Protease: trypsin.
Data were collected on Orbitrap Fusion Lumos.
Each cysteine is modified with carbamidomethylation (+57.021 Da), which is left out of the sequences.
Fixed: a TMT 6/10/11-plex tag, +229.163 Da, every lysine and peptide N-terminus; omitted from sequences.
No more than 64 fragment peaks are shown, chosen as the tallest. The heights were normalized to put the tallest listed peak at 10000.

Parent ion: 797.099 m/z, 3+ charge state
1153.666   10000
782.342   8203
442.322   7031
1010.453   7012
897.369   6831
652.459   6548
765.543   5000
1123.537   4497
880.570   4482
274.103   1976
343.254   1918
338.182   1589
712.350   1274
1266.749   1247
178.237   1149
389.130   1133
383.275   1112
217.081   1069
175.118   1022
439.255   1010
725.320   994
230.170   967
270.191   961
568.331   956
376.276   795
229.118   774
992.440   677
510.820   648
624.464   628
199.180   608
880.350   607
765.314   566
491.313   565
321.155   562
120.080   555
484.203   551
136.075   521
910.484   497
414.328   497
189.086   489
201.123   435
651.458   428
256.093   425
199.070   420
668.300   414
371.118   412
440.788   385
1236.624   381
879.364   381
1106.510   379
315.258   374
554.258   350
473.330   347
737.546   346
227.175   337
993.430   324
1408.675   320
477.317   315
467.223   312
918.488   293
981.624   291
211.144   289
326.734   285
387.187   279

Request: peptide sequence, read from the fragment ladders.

The uncharged mass of the precursor at m/z 797.099 (3+) is 2388.275 Da.

y ions: C-terminus first, starting mass water plus a proton (19.018):
y1 175.118: +156.100 = R
y2 338.182: +163.064 = Y
y3 467.223: +129.041 = E
y4 554.258: +87.035 = S
y5 668.300: +114.042 = N
y6 725.320: +57.020 = G
y7 782.342: +57.022 = G
y8 897.369: +115.027 = D
y9 1010.453: +113.084 = L/I
y10 1123.537: +113.084 = L/I
y11 1236.624: +113.087 = L/I
y13 1408.675: +172.051 = a gap that could be D + G
Spacing between the final y ion and MH+: 980.61 = residues left unassigned

b fragments, read from the N-terminus, starting with one proton (1.007):
b1 343.254: +342.247 = L/I with the terminal +229.16
b2 442.322: +99.068 = V
b4 652.459: +210.137 = a gap that could be L/I + P
b5 765.543: +113.084 = L/I
b6 880.570: +115.027 = D
b7 981.624: +101.054 = T
b9 1153.666: +172.042 = a gap that could be D + G
b10 1266.749: +113.083 = L/I

Result: LV<gap 210.137>LDT<gap 172.042>LLLDGGNSEYR, incomplete where a mass is shown. Mass does not tell L from I, so L stands for either.

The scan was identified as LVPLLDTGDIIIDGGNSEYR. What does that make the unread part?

PL weighs 210.137, for the gap of 210.137.
GD weighs 172.048, for the gap of 172.042.
Whole peptide: calculated 2388.274 Da, measured 2388.275.

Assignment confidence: 0.99
Fragment assignments:
1153.666,b9
782.342,y7
442.322,b2
1010.453,y9
897.369,y8
652.459,b4
765.543,b5
1123.537,y10
880.570,b6
274.103,int DTG
343.254,b1
338.182,y2
1266.749,b10
389.130,int DTGD
217.081,int DT
175.118,y1
439.255,int PLLD
725.320,y6
230.170,tag ion
229.118,int LD
992.440,y9-H2O
624.464,a4
199.180,int LL-CO
880.350,y8-NH3
765.314,y7-NH3
321.155,y2-NH3
136.075,imm Y
414.328,a2
189.086,int DT-CO
201.123,int LD-CO
256.093,int DTG-H2O
199.070,int DT-H2O
668.300,y5
1236.624,y11
879.364,y8-H2O
1106.510,y10-NH3
315.258,a1
554.258,y4
737.546,a5
227.175,int LL
993.430,y9-NH3
1408.675,y13
467.223,y3
981.624,b7
211.144,int PL
387.187,int LDTG